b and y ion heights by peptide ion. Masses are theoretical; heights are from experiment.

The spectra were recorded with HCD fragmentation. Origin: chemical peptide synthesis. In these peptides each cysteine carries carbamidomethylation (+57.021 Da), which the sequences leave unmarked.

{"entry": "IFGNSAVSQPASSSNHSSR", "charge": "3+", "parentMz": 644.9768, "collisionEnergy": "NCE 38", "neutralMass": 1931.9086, "ms2": {"175.119": [122, "y1"],"243.625": [17, "y4++"],"261.160": [149, "b2"],"262.151": [57, "y2"],"318.181": [27, "b3"],"344.162": [28, "y6++"],"349.183": [95, "y3"],"387.678": [21, "y7++"],"431.194": [61, "y8++"],"466.713": [29, "y9++"],"486.242": [92, "y4"],"515.239": [360, "y10++"],"590.293": [33, "b6"],"600.285": [41, "y5"],"622.784": [34, "y12++"],"672.319": [40, "y13++"],"687.317": [96, "y6"],"774.349": [180, "y7"],"861.381": [317, "y8"],"932.418": [172, "y9"],"1029.471": [999, "y10"],"1157.529": [59, "y11"],"1244.561": [192, "y12"],"1343.630": [42, "y13"]}}

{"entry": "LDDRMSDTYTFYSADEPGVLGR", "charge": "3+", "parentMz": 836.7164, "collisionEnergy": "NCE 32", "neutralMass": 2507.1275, "ms2": {"175.119": [210, "y1"],"232.140": [114, "y2"],"299.687": [95, "y6++"],"345.224": [157, "y3"],"598.367": [999, "y6"],"727.410": [460, "y7"],"833.346": [177, "b7"],"842.437": [520, "y8"],"913.474": [391, "y9"],"934.393": [205, "b8"],"1000.506": [767, "y10"],"1097.457": [123, "b9"],"1163.569": [267, "y11"],"1198.505": [269, "b10"],"1310.638": [113, "y12"],"1345.573": [235, "b11"],"1411.685": [108, "y13"]}}

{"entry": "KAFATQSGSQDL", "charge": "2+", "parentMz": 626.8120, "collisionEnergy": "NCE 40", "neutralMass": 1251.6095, "ms2": {"132.102": [999, "y1"],"200.139": [176, "b2"],"247.129": [737, "y2"],"347.208": [291, "b3"],"367.695": [25, "b7++"],"375.187": [68, "y3"],"418.245": [479, "b4"],"439.722": [42, "b9++"],"462.219": [17, "y4"],"519.293": [280, "b5"],"647.351": [311, "b6"],"734.383": [152, "b7"],"791.405": [209, "b8"],"878.437": [133, "b9"],"1006.495": [56, "b10"],"1121.522": [82, "b11"]}}

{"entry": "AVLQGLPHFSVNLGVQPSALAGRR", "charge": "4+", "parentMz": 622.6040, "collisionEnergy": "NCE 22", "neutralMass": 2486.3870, "ms2": {"171.113": [314, "b2"],"175.119": [9, "y1"],"215.138": [11, "y6+++"],"284.197": [114, "b3"],"412.255": [80, "b4"],"414.246": [14, "y8++"],"446.925": [15, "y13+++"],"459.279": [8, "y4"],"469.277": [13, "b5"],"478.275": [10, "y9++"],"525.790": [15, "b10++"],"527.809": [9, "y10++"],"556.320": [146, "y11++"],"575.324": [19, "b11++"],"582.361": [31, "b6"],"603.667": [33, "y17+++"],"612.862": [45, "y12++"],"632.346": [29, "b12++"],"636.018": [271, "y18+++"],"669.884": [88, "y13++"],"673.713": [49, "y19+++"],"688.888": [21, "b13++"],"692.720": [665, "y20+++"],"717.399": [12, "b14++"],"719.418": [21, "y14++"],"735.406": [406, "y21+++"],"762.934": [51, "y15++"],"773.101": [999, "y22+++"],"827.485": [14, "y8"],"836.468": [24, "y16++"],"953.524": [44, "y18++"]}}

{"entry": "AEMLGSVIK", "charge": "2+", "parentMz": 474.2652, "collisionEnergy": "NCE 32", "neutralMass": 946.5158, "ms2": {"147.113": [189, "y1"],"201.087": [999, "b2"],"260.197": [267, "y2"],"308.705": [31, "y6++"],"332.127": [154, "b3"],"359.265": [66, "y3"],"374.225": [27, "y7++"],"445.212": [6, "b4"],"446.297": [65, "y4"],"503.319": [777, "y5"],"616.403": [666, "y6"],"688.333": [31, "b7"],"747.443": [933, "y7"],"876.486": [59, "y8"]}}

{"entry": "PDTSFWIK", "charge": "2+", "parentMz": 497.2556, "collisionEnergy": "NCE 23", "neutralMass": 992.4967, "ms2": {"147.113": [280, "y1"],"213.087": [623, "b2"],"260.197": [104, "y2"],"314.135": [165, "b3"],"401.167": [32, "b4"],"446.276": [81, "y3"],"548.235": [43, "b5"],"593.345": [113, "y4"],"680.377": [232, "y5"],"734.314": [189, "b6"],"781.424": [999, "y6"],"847.398": [144, "b7"],"896.451": [875, "y7"]}}

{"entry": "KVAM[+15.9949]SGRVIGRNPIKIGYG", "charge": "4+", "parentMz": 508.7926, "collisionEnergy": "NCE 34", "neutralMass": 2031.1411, "ms2": {"228.171": [46, "b2"],"239.103": [201, "y2"],"296.124": [43, "y3"],"299.208": [13, "b3"],"373.703": [18, "b7++"],"374.224": [19, "y7++"],"391.229": [14, "b11+++"],"409.208": [19, "y4"],"429.243": [14, "b12+++"],"479.779": [11, "b9++"],"499.289": [29, "b14+++"],"500.632": [65, "y14+++"],"508.289": [11, "b10++"],"509.296": [632, "y9++"],"529.642": [62, "y15+++"],"537.303": [69, "y5"],"537.806": [31, "y10++"],"541.987": [41, "b15+++"],"578.654": [70, "y16+++"],"579.682": [121, "b16+++"],"594.348": [52, "y11++"],"598.689": [51, "b17+++"],"602.333": [999, "y17+++"],"635.356": [975, "y18+++"],"643.362": [30, "b12++"],"643.883": [36, "y12++"],"747.440": [39, "y7"],"748.430": [120, "b14++"],"812.477": [17, "b15++"]}}

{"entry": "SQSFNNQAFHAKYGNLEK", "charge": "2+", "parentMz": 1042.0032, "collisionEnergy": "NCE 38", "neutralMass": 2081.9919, "ms2": {"147.113": [198, "y1"],"216.098": [999, "b2"],"276.155": [223, "y2"],"303.130": [394, "b3"],"389.239": [166, "y3"],"503.282": [131, "y4"],"560.304": [291, "y5"],"678.284": [40, "b6"],"723.367": [471, "y6"],"851.462": [305, "y7"],"877.380": [48, "b8"],"922.499": [334, "y8"],"1059.558": [299, "y9"],"1161.507": [41, "b10"],"1206.627": [159, "y10"],"1232.544": [40, "b11"],"1277.664": [155, "y11"]}}

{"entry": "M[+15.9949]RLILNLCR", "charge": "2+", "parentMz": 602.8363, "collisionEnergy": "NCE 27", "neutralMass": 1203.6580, "ms2": {"175.119": [999, "y1"],"304.144": [336, "b2"],"335.150": [167, "y2"],"448.234": [246, "y3"],"529.319": [166, "y8++"],"530.312": [281, "b4"],"675.361": [709, "y5"],"757.439": [341, "b6"],"788.445": [532, "y6"],"870.523": [394, "b7"],"901.529": [942, "y7"],"1030.554": [486, "b8"]}}

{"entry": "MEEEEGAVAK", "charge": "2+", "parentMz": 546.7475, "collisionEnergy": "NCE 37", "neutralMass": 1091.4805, "ms2": {"147.113": [430, "y1"],"218.150": [788, "y2"],"261.090": [988, "b2"],"317.218": [705, "y3"],"388.255": [238, "y4"],"390.133": [123, "b3"],"445.277": [681, "y5"],"574.320": [507, "y6"],"703.362": [398, "y7"],"832.405": [999, "y8"],"961.447": [500, "y9"]}}

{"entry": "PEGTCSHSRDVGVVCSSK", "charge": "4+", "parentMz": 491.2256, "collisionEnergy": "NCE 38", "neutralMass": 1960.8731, "ms2": {"147.113": [628, "y1"],"227.103": [320, "b2"],"234.145": [511, "y2"],"284.124": [66, "b3"],"321.177": [592, "y3"],"376.489": [225, "b10+++"],"428.519": [61, "b12+++"],"481.208": [805, "y4"],"564.230": [395, "b10++"],"579.267": [125, "y16+++"],"580.276": [556, "y5"],"597.301": [316, "y11++"],"613.765": [44, "b11++"],"642.275": [999, "b12++"],"665.830": [244, "y12++"],"679.344": [114, "y6"],"691.810": [268, "b13++"],"709.346": [347, "y13++"],"736.366": [223, "y7"],"789.362": [198, "y14++"],"835.434": [255, "y8"],"868.396": [52, "y16++"],"1193.594": [38, "y11"]}}

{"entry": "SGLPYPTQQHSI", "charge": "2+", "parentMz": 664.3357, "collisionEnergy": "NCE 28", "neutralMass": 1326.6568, "ms2": {"110.071": [8, "imm. H"],"145.061": [14, "b2"],"219.134": [20, "y2"],"258.145": [84, "b3"],"355.198": [51, "b4"],"356.193": [55, "y3"],"405.709": [183, "y7++"],"484.251": [25, "y4"],"487.241": [81, "y8++"],"518.261": [62, "b5"],"535.767": [723, "y9++"],"612.310": [24, "y5"],"713.358": [45, "y6"],"716.361": [8, "b7"],"810.410": [999, "y7"],"973.474": [122, "y8"],"1070.526": [445, "y9"]}}

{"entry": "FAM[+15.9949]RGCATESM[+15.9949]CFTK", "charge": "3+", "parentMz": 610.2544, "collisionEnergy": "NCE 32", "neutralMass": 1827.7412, "ms2": {"147.113": [999, "y1"],"219.113": [228, "b2"],"248.160": [354, "y2"],"370.154": [250, "b6++"],"395.167": [72, "y6++"],"395.229": [213, "y3"],"405.673": [103, "b7++"],"522.249": [65, "b4"],"555.260": [473, "y4"],"564.234": [97, "b10++"],"637.752": [73, "b11++"],"702.295": [181, "y5"],"739.301": [188, "b6"],"789.327": [707, "y6"],"805.825": [202, "y13++"],"810.339": [364, "b7"],"841.344": [328, "y14++"],"911.386": [165, "b8"],"918.370": [513, "y7"],"1019.417": [304, "y8"]}}